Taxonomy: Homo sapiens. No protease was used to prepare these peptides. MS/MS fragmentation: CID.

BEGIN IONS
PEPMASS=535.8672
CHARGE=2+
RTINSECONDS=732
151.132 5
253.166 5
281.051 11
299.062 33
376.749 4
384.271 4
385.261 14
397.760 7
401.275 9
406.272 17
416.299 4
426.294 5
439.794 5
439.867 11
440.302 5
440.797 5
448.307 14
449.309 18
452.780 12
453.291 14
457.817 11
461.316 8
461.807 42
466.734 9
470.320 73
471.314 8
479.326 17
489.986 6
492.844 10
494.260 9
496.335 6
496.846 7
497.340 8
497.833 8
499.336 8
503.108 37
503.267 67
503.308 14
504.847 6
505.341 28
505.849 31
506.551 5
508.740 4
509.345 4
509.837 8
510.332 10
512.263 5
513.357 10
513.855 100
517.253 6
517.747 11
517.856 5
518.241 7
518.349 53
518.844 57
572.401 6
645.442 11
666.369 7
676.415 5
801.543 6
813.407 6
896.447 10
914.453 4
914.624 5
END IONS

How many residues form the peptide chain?
8 amino acid residues.

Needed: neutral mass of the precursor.
A neutral mass of 1069.720 Da follows from (m/z − 1.00728) × 2.

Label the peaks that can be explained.
253.166 b2-NH3, 397.760 b6-NH3++, 401.275 y6++, 406.272 b6++, 416.299 y3, 426.294 b3, 457.817 y7++, 461.316 b7-H2O++, 461.807 b7-NH3++, 470.320 b7++, 499.336 y4-H2O, 645.442 y5, 801.543 y6, 914.624 y7

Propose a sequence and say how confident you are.
  RLRKTRKL, probability 90%
  LRKTRKLR, probability 10%
Another sequence also explains some of the peaks.

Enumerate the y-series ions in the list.
y3, y5, y6 and y7.

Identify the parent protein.
Large ribosomal subunit protein uL15 (RPL27A, P46776), residues 4 to 11.